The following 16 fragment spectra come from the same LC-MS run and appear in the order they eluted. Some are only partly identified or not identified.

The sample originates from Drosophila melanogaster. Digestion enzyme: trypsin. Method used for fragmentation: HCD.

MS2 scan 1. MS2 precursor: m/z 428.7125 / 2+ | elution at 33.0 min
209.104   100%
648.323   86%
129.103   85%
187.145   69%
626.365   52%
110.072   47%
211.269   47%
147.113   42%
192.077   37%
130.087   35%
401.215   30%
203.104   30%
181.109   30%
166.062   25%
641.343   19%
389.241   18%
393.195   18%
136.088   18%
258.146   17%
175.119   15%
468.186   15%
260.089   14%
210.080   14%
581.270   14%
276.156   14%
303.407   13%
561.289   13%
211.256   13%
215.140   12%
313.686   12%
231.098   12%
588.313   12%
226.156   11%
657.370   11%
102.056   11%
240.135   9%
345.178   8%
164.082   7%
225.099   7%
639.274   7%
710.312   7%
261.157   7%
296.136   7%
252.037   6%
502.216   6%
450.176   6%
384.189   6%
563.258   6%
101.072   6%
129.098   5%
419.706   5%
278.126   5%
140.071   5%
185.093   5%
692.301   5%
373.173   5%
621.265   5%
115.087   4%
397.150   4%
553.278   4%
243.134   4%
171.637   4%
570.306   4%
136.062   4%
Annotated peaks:
* 147.113 = y1 +K
* 276.156 = y2 +E
* 389.241 = y3 +L
* 561.289 = y5 +GD
* 648.323 = y6 +S
* 393.195 = y7(2+) +H
* 209.104 = b2 +AH
* 296.136 = b3 +S
* 468.186 = b5 +GD
* 581.270 = b6 +L
* 710.312 = b7 +E
* 129.103 = y1-H2O
* 130.087 = y1-NH3
* 258.146 = y2-H2O
* 384.189 = y7-H2O(2+)
* 278.126 = b3-H2O
* 450.176 = b5-H2O
* 563.258 = b6-H2O
* 692.301 = b7-H2O
* 181.109 = a2
* 553.278 = a6
* 419.706 = prec-H2O(2+)
* 215.140 = internal LE-CO
* 225.099 = internal HS
* 243.134 = internal LE
* 260.089 = internal SGD
* 373.173 = internal SGDL
* 397.150 = internal HSGD
* 102.056 = imm(E)
* 110.072 = imm(H)
Interpretation: AHSGDLEK (firm)

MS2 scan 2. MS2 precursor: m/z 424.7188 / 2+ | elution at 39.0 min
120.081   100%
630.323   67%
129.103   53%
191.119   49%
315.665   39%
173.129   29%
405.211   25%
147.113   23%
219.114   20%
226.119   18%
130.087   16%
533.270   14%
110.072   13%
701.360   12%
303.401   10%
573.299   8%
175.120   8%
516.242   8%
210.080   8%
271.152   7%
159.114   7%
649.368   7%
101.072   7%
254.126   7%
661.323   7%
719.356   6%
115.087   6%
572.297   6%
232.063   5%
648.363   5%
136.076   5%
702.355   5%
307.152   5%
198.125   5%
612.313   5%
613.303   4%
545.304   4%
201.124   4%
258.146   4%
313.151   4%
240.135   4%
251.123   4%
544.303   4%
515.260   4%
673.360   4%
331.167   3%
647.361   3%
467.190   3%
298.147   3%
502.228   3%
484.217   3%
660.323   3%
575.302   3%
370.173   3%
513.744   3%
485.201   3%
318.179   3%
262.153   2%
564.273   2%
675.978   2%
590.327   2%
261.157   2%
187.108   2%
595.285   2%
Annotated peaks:
* 147.113 = y1 +K
* 261.157 = y2 +N
* 318.179 = y3 +G
* 405.211 = y4 +S
* 533.270 = y5 +Q
* 630.323 = y6 +P
* 315.665 = y6(2+)
* 701.360 = y7 +A
* 219.114 = b2 +FA
* 129.103 = y1-H2O
* 130.087 = y1-NH3
* 515.260 = y5-H2O
* 516.242 = y5-NH3
* 612.313 = y6-H2O
* 307.152 = y6-NH3(2+)
* 191.119 = a2
* 198.125 = internal PQ-CO
* 226.119 = internal PQ
* 313.151 = internal PQS
* 370.173 = internal PQSG
* 484.217 = internal PQSGN
* 101.072 = imm(Q)
* 120.081 = imm(F)
Interpretation: FAPQSGNK (firm)

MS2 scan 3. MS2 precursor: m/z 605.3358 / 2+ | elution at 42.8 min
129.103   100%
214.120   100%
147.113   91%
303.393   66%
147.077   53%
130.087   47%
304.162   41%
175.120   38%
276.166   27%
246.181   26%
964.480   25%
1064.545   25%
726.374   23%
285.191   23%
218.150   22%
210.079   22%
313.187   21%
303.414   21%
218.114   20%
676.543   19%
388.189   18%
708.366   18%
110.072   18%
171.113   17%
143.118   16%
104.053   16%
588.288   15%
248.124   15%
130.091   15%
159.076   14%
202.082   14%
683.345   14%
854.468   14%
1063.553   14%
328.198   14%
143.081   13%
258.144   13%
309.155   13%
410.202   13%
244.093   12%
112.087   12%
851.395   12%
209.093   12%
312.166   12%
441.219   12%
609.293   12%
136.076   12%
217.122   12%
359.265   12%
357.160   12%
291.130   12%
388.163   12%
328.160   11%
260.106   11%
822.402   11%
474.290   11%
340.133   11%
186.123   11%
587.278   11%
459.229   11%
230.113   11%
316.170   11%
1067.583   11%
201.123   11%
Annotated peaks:
* 147.113 = y1 +K
* 246.181 = y2 +V
* 359.265 = y3 +L
* 474.290 = y4 +D
* 726.374 = y6 +HD
* 854.468 = y7 +K
* 1067.583 = y10 +GGV
* 143.081 = b2 +AA
* 851.395 = b9
* 964.480 = b10 +L
* 1063.553 = b11 +V
* 129.103 = y1-H2O
* 130.087 = y1-NH3
* 708.366 = y6-H2O
* 214.120 = internal GGV
* 285.191 = internal GVK
* 110.072 = imm(H)
Interpretation: AAGGVKHDDLVK (firm)

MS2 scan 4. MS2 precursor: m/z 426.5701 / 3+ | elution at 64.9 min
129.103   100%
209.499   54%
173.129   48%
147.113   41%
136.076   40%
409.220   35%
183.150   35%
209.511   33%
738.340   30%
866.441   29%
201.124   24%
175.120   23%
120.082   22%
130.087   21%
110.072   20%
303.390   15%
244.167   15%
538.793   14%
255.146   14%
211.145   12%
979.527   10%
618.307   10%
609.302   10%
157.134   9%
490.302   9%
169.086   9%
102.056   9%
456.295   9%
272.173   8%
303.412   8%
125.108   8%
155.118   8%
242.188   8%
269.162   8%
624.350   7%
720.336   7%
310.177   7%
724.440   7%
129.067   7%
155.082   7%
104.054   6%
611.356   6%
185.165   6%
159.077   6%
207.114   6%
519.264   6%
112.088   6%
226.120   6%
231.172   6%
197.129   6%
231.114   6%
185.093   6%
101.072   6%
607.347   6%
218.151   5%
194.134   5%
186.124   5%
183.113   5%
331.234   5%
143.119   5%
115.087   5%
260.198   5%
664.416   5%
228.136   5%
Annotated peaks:
* 147.113 = y1 +K
* 310.177 = y2 +Y
* 609.302 = y5 +ANN
* 738.340 = y6 +E
* 866.441 = y7 +K
* 979.527 = y8 +L
* 538.793 = y9(2+) +P
* 201.124 = b2 +LS
* 129.103 = y1-H2O
* 130.087 = y1-NH3
* 720.336 = y6-H2O
* 183.113 = b2-H2O
* 173.129 = a2
* 102.056 = imm(E)
* 136.076 = imm(Y)
Interpretation: LSPLKEANNYK isolated at M+1 (firm)

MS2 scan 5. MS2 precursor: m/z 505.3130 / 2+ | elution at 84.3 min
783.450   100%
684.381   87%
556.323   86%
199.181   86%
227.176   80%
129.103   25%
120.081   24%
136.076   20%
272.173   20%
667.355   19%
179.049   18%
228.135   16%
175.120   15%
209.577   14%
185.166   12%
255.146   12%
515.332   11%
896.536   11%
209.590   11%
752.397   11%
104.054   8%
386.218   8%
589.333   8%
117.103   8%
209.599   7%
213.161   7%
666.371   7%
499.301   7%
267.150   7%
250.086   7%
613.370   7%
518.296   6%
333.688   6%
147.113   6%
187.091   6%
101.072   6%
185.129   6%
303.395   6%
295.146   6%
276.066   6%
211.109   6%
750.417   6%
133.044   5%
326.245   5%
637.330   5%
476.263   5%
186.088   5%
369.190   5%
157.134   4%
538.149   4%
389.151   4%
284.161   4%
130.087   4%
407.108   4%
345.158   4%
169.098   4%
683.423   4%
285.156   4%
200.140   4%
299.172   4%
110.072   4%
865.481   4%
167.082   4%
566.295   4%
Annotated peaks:
* 175.120 = y1 +R
* 272.173 = y2 +P
* 386.218 = y3 +N
* 499.301 = y4 +L
* 556.323 = y5 +G
* 684.381 = y6 +Q
* 783.450 = y7 +V
* 896.536 = y8 +L
* 227.176 = b2 +LL
* 326.245 = b3 +V
* 255.146 = y2-NH3
* 369.190 = y3-NH3
* 667.355 = y6-NH3
* 199.181 = a2
* 185.166 = internal LV-CO
* 186.088 = internal QG
* 200.140 = internal VQ-CO
* 213.161 = internal LV
* 228.135 = internal VQ
* 285.156 = internal VQG
* 299.172 = internal QGL
* 101.072 = imm(Q)
Interpretation: LLVQGLNPR (firm)

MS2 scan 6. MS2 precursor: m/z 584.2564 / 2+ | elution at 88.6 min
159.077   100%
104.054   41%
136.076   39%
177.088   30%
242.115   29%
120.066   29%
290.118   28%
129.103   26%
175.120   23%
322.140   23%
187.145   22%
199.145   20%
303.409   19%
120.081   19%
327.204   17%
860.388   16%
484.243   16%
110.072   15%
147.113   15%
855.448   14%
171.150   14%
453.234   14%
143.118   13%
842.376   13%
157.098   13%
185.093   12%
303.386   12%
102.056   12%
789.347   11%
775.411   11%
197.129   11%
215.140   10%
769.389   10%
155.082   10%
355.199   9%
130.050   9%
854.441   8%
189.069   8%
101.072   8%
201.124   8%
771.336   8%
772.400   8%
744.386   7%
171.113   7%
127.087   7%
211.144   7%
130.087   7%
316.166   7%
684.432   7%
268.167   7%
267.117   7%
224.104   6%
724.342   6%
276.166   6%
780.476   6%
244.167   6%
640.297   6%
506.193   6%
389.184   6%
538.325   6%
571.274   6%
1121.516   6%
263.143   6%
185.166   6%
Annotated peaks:
* 120.066 = y1 +T
* 177.088 = y2 +G
* 185.093 = b2 +SP
* 242.115 = b3 +G
* 355.199 = b4 +I
* 571.274 = b6 +TD
* 789.347 = b8 +SM
* 860.388 = b9 +A
* 102.056 = y1-H2O
* 159.077 = y2-H2O
* 290.118 = y3-H2O
* 224.104 = b3-H2O
* 640.297 = b7-H2O
* 771.336 = b8-H2O
* 842.376 = b9-H2O
* 157.098 = a2
* 327.204 = a4
* 127.087 = internal PG-CO
* 143.118 = internal GI-CO
* 155.082 = internal PG
* 171.113 = internal GI
* 187.145 = internal IT-CO
* 189.069 = internal MG
* 197.129 = internal IT-H2O
* 215.140 = internal IT
* 268.167 = internal PGI
* 484.243 = internal PGITD
* 104.054 = imm(M)
Interpretation: SPGITDSMAMGT (firm)

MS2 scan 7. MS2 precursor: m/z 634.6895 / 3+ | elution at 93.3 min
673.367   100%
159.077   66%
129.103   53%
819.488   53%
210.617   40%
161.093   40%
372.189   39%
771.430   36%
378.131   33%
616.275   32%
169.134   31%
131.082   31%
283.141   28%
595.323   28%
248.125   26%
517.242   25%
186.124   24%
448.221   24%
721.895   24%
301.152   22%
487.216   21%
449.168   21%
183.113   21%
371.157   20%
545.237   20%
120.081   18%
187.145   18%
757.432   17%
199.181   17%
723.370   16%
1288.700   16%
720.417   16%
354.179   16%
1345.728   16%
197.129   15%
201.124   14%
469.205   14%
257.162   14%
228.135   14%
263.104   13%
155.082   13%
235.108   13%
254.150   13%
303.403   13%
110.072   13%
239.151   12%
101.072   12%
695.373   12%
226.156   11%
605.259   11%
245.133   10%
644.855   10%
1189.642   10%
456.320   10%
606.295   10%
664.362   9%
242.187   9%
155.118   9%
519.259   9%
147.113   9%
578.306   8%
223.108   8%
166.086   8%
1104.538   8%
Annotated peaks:
* 161.093 = y2 +AA
* 248.125 = y3 +S
* 242.187 = b2 +LK
* 720.417 = b7
* 819.488 = b8 +V
* 1189.642 = b12
* 595.323 = b12(2+)
* 1288.700 = b13 +V
* 644.855 = b13(2+)
* 1345.728 = b14 +G
* 673.367 = b14(2+)
* 721.895 = b15(2+) +P
* 771.430 = b16(2+) +V
* 664.362 = b14-H2O(2+)
* 254.150 = internal VPG
* 371.157 = internal PGTD
* 110.072 = imm(H)
Interpretation: LKVNAGHVPGTDVGPVISAA (firm)

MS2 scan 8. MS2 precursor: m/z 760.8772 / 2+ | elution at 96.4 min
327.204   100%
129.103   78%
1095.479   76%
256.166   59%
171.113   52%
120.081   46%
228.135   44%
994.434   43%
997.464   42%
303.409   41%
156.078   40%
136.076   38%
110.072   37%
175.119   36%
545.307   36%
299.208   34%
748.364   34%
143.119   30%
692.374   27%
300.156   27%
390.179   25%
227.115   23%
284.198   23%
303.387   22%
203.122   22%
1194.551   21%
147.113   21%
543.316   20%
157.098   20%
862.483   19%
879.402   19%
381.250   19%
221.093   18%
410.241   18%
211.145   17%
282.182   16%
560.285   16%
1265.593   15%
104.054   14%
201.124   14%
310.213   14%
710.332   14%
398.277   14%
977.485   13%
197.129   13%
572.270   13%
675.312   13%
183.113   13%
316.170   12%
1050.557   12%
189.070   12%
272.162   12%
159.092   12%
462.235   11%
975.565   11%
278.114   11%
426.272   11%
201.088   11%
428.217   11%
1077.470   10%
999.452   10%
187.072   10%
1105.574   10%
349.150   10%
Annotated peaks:
* 156.078 = y1 +H
* 227.115 = y2 +A
* 390.179 = y3 +Y
* 560.285 = y5 +GL
* 748.364 = y7 +ST
* 879.402 = y8 +M
* 994.434 = y9 +D
* 1095.479 = y10 +T
* 1194.551 = y11 +V
* 1265.593 = y12 +A
* 157.098 = b2 +VG
* 256.166 = b3 +V
* 327.204 = b4 +A
* 426.272 = b5 +V
* 1077.470 = y10-H2O
* 129.103 = a2
* 299.208 = a4
* 398.277 = a5
* 143.119 = internal VA-CO
* 171.113 = internal VA
* 183.113 = internal VT-H2O
* 201.124 = internal VT
* 228.135 = internal GVA
* 272.162 = internal AVT
* 104.054 = imm(M)
* 110.072 = imm(H)
* 136.076 = imm(Y)
Interpretation: VGVAVTDMSTGLYAH (firm)

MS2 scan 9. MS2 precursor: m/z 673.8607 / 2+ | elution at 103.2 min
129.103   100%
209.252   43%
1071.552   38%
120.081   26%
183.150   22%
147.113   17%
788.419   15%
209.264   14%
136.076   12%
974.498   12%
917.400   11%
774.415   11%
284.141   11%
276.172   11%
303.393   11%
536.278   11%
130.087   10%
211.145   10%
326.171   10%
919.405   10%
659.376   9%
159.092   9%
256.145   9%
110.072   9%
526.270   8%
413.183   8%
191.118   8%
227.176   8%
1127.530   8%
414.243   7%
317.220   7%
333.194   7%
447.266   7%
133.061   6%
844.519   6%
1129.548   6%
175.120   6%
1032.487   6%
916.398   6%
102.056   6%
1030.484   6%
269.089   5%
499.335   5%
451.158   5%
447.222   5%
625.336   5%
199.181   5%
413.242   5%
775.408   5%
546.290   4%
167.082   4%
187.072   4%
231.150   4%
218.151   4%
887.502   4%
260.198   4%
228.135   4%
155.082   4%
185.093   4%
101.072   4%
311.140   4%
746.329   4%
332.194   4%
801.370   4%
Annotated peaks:
* 147.113 = y1 +K
* 218.151 = y2 +A
* 332.194 = y3 +N
* 447.222 = y4 +D
* 546.290 = y5 +V
* 659.376 = y6 +L
* 788.419 = y7 +E
* 974.498 = y8 +W
* 1071.552 = y9 +P
* 536.278 = y9(2+)
* 276.172 = b2 +FK
* 129.103 = y1-H2O
* 130.087 = y1-NH3
* 413.183 = internal PWE
* 526.270 = internal PWEL
* 625.336 = internal PWELV
* 102.056 = imm(E)
* 120.081 = imm(F)
* 159.092 = imm(W)
Interpretation: FKPWELVDNAK (firm)

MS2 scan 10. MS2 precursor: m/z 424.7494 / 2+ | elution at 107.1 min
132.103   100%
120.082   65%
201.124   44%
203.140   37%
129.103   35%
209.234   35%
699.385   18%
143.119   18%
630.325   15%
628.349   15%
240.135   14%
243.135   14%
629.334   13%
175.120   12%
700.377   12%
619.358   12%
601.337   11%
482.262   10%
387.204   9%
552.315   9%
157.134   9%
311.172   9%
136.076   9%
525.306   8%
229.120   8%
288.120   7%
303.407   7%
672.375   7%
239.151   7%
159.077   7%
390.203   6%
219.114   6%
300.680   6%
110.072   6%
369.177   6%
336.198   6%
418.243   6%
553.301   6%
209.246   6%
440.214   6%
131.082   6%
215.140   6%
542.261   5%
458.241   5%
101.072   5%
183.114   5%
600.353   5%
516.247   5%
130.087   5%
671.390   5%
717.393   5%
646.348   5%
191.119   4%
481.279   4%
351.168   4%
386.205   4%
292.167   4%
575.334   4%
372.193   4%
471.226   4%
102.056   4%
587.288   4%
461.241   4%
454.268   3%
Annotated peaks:
* 132.103 = y1 +L
* 203.140 = y2 +A
* 386.205 = b3 +QKE
* 717.393 = b6 +LFA
* 239.151 = b2-H2O
* 240.135 = b2-NH3
* 369.177 = b3-NH3
* 481.279 = b4-H2O
* 482.262 = b4-NH3
* 628.349 = b5-H2O
* 629.334 = b5-NH3
* 699.385 = b6-H2O
* 101.072 = a1
* 191.119 = internal FA-CO
* 215.140 = internal EL-CO
* 219.114 = internal FA
* 243.135 = internal EL
* 372.193 = internal ELF-H2O
* 390.203 = internal ELF
* 461.241 = internal ELFA
* 102.056 = imm(E)
* 120.082 = imm(F)
Interpretation: QKELFAL (good)

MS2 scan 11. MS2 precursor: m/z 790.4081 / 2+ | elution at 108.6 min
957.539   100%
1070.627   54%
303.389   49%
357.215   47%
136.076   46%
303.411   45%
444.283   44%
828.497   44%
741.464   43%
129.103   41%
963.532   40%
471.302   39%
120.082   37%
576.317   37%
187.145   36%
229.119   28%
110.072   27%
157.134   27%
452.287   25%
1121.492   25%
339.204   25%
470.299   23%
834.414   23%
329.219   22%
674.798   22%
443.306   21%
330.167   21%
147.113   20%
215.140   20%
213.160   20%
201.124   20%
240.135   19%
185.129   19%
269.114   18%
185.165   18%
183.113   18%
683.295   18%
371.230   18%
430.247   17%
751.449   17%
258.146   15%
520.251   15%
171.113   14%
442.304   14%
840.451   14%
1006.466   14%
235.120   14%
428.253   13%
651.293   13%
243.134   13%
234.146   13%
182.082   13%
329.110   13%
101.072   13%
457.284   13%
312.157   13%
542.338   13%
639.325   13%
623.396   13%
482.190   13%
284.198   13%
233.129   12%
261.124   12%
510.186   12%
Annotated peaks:
* 741.464 = y7
* 828.497 = y8 +S
* 957.539 = y9 +E
* 1070.627 = y10 +I
* 510.186 = b5
* 329.110 = b4-H2O
* 482.190 = a5
* 284.198 = internal ILG
* 312.157 = internal IES-H2O
* 330.167 = internal IES
* 136.076 = imm(Y)
Interpretation: DSSGYIESPSVILGR (good)

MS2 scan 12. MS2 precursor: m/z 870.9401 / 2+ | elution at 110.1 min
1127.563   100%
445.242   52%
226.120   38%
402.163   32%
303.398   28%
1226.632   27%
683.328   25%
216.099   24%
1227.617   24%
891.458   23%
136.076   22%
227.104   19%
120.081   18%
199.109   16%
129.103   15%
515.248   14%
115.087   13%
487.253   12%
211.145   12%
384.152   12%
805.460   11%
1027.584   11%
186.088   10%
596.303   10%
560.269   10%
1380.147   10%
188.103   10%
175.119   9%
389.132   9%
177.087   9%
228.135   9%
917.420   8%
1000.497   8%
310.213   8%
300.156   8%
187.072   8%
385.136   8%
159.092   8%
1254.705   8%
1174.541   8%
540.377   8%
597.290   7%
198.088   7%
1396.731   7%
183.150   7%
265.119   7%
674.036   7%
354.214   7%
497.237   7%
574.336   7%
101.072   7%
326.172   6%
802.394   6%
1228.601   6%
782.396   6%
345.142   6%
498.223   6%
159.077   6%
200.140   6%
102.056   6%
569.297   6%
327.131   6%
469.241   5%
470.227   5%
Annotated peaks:
* 445.242 = y4
* 560.269 = y5 +D
* 802.394 = y7 +EL
* 917.420 = y8 +D
* 1127.563 = y10 +PL
* 1226.632 = y11 +V
* 1396.731 = y13 +GI
* 216.099 = b2 +NT
* 345.142 = b3 +E
* 402.163 = b4 +G
* 515.248 = b5 +I
* 129.103 = y1-H2O
* 198.088 = b2-H2O
* 327.131 = b3-H2O
* 384.152 = b4-H2O
* 385.136 = b4-NH3
* 497.237 = b5-H2O
* 498.223 = b5-NH3
* 596.303 = b6-H2O
* 597.290 = b6-NH3
* 188.103 = a2
* 487.253 = a5
* 159.077 = internal EG-CO
* 183.150 = internal PL-CO
* 187.072 = internal EG
* 211.145 = internal PL
* 300.156 = internal EGI
* 310.213 = internal IVP
* 326.172 = internal PLD
* 683.328 = internal PLDELD
* 102.056 = imm(E)
Interpretation: NTEGIVPLDELDPNSK (firm)

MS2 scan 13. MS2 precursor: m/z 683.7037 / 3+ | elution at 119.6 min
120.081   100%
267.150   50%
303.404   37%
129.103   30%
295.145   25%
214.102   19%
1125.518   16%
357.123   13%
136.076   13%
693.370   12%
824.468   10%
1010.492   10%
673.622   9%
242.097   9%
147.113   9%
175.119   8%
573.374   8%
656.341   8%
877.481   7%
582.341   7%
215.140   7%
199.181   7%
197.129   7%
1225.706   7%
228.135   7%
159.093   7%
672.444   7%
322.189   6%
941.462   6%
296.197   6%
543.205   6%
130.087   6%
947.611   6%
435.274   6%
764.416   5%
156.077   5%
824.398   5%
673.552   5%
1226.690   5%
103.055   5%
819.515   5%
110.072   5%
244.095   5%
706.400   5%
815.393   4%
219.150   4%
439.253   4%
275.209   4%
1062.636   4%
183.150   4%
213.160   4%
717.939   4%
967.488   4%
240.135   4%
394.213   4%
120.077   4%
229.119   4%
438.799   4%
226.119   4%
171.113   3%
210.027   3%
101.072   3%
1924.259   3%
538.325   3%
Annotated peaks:
* 147.113 = y1 +K
* 275.209 = y2 +K
* 573.374 = y5 +GQL
* 672.444 = y6 +V
* 819.515 = y7 +F
* 947.611 = y8 +K
* 1062.636 = y9 +D
* 1225.706 = y10 +Y
* 706.400 = y12(2+) +SV
* 877.481 = y15(2+) +VQD
* 295.145 = b2 +FF
* 394.213 = b3 +V
* 129.103 = y1-H2O
* 130.087 = y1-NH3
* 267.150 = a2
* 228.135 = internal VQ
* 244.095 = internal QD
* 101.072 = imm(Q)
* 120.081 = imm(F)
* 136.076 = imm(Y)
Interpretation: FFVQDSVYDKFVGQLKK isolated at M+1 (firm)

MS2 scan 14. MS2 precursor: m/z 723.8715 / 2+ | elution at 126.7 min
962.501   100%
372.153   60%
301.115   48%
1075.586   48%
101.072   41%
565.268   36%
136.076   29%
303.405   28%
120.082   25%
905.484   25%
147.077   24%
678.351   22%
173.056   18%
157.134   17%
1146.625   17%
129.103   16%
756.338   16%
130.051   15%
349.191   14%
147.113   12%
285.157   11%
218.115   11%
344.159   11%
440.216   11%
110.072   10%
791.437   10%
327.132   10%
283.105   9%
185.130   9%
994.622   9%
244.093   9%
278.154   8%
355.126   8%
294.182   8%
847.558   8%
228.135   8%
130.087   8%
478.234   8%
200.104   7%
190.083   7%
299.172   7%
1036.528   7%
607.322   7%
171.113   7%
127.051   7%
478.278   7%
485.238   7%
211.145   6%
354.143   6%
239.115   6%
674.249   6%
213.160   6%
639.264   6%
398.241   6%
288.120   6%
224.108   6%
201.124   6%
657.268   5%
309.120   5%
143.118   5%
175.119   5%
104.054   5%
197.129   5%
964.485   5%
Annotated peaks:
* 147.113 = y1 +K
* 278.154 = y2 +M
* 349.191 = y3 +A
* 478.234 = y4 +E
* 565.268 = y5 +S
* 678.351 = y6 +I
* 791.437 = y7 +L
* 905.484 = y8 +N
* 962.501 = y9 +G
* 1075.586 = y10 +I
* 1146.625 = y11 +A
* 173.056 = b2 +GD
* 301.115 = b3 +Q
* 372.153 = b4 +A
* 485.238 = b5 +I
* 129.103 = y1-H2O
* 130.087 = y1-NH3
* 283.105 = b3-H2O
* 354.143 = b4-H2O
* 355.126 = b4-NH3
* 344.159 = a4
* 143.118 = internal IG-CO
* 157.134 = internal AI-CO
* 171.113 = internal IG
* 185.130 = internal AI
* 200.104 = internal QA
* 201.124 = internal IS
* 228.135 = internal NL
* 244.093 = internal DQ
* 285.157 = internal IGN
* 288.120 = internal SEA
* 398.241 = internal IGNL
* 101.072 = imm(Q)
* 104.054 = imm(M)
Interpretation: GDQAIGNLISEAMK (firm)

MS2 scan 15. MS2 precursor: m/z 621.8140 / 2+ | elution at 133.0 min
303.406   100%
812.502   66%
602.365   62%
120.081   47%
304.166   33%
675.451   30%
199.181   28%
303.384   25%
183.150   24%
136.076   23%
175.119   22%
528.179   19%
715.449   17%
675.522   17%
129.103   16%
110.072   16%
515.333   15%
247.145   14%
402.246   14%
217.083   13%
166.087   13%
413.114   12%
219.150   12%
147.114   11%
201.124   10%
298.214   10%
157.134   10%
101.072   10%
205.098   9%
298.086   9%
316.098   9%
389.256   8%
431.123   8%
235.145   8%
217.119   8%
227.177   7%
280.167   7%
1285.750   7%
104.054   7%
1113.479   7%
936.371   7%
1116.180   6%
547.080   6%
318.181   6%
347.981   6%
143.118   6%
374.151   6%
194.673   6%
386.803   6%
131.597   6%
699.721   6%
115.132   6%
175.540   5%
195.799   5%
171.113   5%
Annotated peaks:
* 175.119 = y1 +R
* 402.246 = y3 +LN
* 515.333 = y4 +L
* 602.365 = y5 +S
* 715.449 = y6 +L
* 812.502 = y7 +P
* 316.098 = b3 +C[Pyro-carbamidomethyl]AT
* 431.123 = b4 +D
* 528.179 = b5 +P
* 298.086 = b3-H2O
* 413.114 = b4-H2O
Interpretation: C[Pyro-carbamidomethyl]ATDPLSLLNR (fair)

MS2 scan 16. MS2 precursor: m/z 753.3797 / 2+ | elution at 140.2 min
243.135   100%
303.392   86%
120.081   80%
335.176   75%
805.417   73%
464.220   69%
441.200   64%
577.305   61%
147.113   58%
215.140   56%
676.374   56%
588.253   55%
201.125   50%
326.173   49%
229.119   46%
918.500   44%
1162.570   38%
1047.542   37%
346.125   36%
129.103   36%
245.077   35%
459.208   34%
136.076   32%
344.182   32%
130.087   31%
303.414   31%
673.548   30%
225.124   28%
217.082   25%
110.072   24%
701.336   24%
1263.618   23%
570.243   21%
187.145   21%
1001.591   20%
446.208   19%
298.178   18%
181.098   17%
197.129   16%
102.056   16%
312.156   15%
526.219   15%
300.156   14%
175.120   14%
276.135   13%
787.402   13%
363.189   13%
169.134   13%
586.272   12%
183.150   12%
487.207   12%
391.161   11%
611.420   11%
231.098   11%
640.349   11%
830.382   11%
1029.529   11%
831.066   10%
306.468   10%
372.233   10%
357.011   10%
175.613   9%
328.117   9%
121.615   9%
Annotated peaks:
* 147.113 = y1 +K
* 335.176 = y3 +GM
* 464.220 = y4 +E
* 577.305 = y5 +I
* 676.374 = y6 +V
* 805.417 = y7 +E
* 918.500 = y8 +L
* 1047.542 = y9 +E
* 1162.570 = y10 +D
* 1263.618 = y11 +T
* 243.135 = b2 +[Formyl]-TL
* 344.182 = b3 +T
* 459.208 = b4 +D
* 588.253 = b5 +E
* 701.336 = b6 +L
* 830.382 = b7 +E
* 129.103 = y1-H2O
* 130.087 = y1-NH3
* 446.208 = y4-H2O
* 787.402 = y7-H2O
* 1029.529 = y9-H2O
* 225.124 = b2-H2O
* 326.173 = b3-H2O
* 441.200 = b4-H2O
* 570.243 = b5-H2O
* 102.056 = a1
* 215.140 = a2
* 201.125 = internal EV-CO
* 217.082 = internal TD
* 229.119 = internal EV
* 245.077 = internal DE
* 300.156 = internal IEG
* 328.117 = internal TDE-H2O
* 346.125 = internal TDE
* 487.207 = internal DELE
Interpretation: [Formyl]-TLTDELEVIEGMK (good)